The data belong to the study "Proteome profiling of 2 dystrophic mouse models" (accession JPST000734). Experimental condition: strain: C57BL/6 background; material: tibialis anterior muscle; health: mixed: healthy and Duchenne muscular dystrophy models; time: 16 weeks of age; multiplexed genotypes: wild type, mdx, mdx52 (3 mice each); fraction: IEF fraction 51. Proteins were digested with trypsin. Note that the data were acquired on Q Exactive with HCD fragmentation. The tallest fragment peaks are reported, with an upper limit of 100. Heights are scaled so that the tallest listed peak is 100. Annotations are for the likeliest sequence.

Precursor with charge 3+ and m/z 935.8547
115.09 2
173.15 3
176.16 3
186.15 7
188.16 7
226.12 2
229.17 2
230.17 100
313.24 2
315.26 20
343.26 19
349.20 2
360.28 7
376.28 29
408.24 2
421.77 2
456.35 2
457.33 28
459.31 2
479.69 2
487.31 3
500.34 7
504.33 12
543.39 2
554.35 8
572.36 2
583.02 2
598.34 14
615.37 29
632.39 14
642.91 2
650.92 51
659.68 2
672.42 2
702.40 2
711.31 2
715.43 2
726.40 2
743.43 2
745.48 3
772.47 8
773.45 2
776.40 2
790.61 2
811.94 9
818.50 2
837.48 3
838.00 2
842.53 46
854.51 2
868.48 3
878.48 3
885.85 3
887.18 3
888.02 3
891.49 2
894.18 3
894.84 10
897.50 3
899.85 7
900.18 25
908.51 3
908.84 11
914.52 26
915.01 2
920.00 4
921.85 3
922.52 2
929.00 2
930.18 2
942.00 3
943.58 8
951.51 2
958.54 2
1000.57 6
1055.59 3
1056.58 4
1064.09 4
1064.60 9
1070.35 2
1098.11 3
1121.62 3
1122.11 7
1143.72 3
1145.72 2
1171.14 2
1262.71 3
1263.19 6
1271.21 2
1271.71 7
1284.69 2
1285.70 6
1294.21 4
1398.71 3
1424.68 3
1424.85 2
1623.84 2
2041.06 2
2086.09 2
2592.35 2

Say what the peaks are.
376.28	y1
504.33	y2
632.39	y3
745.48	y4
842.53	y5
421.77	y5²⁺
943.58	y6
650.92	y7²⁺
772.47	y9²⁺
958.54	y13²⁺
343.26	b1
500.34	b2
615.37	b3
743.43	b4
487.31	y2-NH3
914.52	y12-NH3²⁺
598.34	b3-NH3
726.40	b4-NH3
897.50	b6-CH4SO
315.26	a1
715.43	a4
930.18	prec-NH3³⁺
459.31	int K[+229.1629]T
702.40	int QDK[+229.1629]T
230.17	cleaved tag

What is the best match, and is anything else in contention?
[+229.1629]-IR[+0.9840]DQM[+15.9949]AATEQDK[+229.1629]TPLQQK[+229.1629] - fairly high, 90%

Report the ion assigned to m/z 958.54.
m/z 958.54 = y13²⁺; the last 13 residues (AATEQDKTPLQQK), charge 2+.

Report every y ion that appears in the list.
y1, y2, y3, y4, y5, y6, y7, y9 and y13.